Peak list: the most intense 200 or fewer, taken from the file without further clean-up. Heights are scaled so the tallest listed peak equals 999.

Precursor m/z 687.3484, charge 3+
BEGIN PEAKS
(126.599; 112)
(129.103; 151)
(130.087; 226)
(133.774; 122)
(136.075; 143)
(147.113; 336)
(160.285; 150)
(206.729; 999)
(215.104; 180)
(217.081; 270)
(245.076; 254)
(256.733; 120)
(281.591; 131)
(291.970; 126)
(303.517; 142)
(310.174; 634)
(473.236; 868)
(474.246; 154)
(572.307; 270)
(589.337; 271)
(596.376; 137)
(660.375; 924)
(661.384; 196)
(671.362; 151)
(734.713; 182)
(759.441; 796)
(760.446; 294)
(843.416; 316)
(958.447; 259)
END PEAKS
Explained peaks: y1 +K at 147.113; y2 +Y at 310.174; y3 +Y at 473.236; y4 +V at 572.307; y5 +V at 671.362; y7 +GD at 843.416; y8 +D at 958.447; b5 at 589.337; b6 +A at 660.375; b7 +V at 759.441; y1-H2O at 129.103; y1-NH3 at 130.087; b6-CH4SO at 596.376; internal DE-CO at 217.081; internal DE at 245.076; immonium Y at 136.075; b6 13C at 661.384; b7 13C at 760.446
Call: KTM[+15.9949]VLAVVDEDGDVVYYK (99%)
Mass error: +2.4 ppm
Matched intensity: 73%
Backbone bonds with an ion: 10 of 17
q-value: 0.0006
Order not fixed by the main ion series: K1-L5, V8-E10, G12-D13

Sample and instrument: The sample derives from Pyrococcus furiosus. Experimental condition: strain: HisOnly; material: His-tag affinity eluate from cell lysate; genotype: plasmid expressing 6xHis-tag only; treatment: pulldown bait: His-tag only (control); time: 12 hours growth; medium: half-strength SME with yeast extract, peptone, pyruvate; setting: 95 °C, anaerobic. Protease for the digest: trypsin. Instrument = Q Exactive HF.